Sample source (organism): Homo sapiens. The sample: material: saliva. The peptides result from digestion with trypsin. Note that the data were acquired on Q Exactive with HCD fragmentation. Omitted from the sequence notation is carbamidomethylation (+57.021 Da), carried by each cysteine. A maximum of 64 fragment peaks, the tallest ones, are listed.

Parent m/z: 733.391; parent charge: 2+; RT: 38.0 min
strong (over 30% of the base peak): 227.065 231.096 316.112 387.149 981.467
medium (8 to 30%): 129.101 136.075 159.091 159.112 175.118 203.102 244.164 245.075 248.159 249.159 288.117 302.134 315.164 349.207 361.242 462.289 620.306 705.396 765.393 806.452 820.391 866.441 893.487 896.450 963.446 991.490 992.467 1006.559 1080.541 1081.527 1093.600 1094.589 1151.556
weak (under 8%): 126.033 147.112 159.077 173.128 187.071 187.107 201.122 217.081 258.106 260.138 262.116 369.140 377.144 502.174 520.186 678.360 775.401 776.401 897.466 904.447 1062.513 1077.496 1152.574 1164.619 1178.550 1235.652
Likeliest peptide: TEAASLSTGSTVTIK - confident
Modified residues: none; Formula: C61H108N16O25; Intensity explained: 21%; Bond coverage: 8 of 14; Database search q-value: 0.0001; From protein: Galectin-10 (CLC, Q05315); Residues: 9-23; Neutral mass: 1464.767 Da; Cleavage: one end was not made by the enzyme
Annotated peaks: [(129.101, "y1-H2O+"), (147.112, "y1+"), (203.102, "a2+"), (231.096, "b2+"), (302.134, "b3+"), (361.242, "y3+"), (806.452, "y8+"), (893.487, "y9+"), (1006.559, "y10+"), (1093.600, "y11+")]